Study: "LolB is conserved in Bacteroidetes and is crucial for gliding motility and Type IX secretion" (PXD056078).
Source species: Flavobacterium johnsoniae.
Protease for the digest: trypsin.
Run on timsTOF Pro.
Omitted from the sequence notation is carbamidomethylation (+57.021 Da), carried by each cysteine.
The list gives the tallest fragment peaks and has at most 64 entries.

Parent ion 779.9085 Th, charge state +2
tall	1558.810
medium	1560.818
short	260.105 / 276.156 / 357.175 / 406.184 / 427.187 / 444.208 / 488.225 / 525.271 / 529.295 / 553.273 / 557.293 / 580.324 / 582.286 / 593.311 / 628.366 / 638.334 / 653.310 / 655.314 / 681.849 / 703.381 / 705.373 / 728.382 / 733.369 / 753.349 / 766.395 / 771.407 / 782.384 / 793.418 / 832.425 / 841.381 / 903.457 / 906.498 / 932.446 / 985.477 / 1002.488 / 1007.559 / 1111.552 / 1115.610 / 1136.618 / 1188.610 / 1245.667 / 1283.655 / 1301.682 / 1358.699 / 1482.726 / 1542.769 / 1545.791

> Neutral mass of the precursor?
By the relation M = (m/z − 1.00728) × 2, M is 1557.802 Da.

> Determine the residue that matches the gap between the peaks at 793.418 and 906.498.
Observed 113.080, residue mass 113.084, matched to leucine or isoleucine (L/I).

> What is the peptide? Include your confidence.
1) SINELVHITFEEK	99%

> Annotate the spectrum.
276.156	y2
653.310	y5
766.395	y6
903.457	y7
1115.610	y9
1358.699	y11
444.208	b4
557.293	b5
793.418	b7
906.498	b8
1007.559	b9
1283.655	b11
427.187	b4-17
1136.618	b10-18
529.295	a5
771.407	precursor-17(2+)
1558.810	precursor
357.175	internal INE

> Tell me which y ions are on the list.
y2, y5, y6, y7, y9 and y11.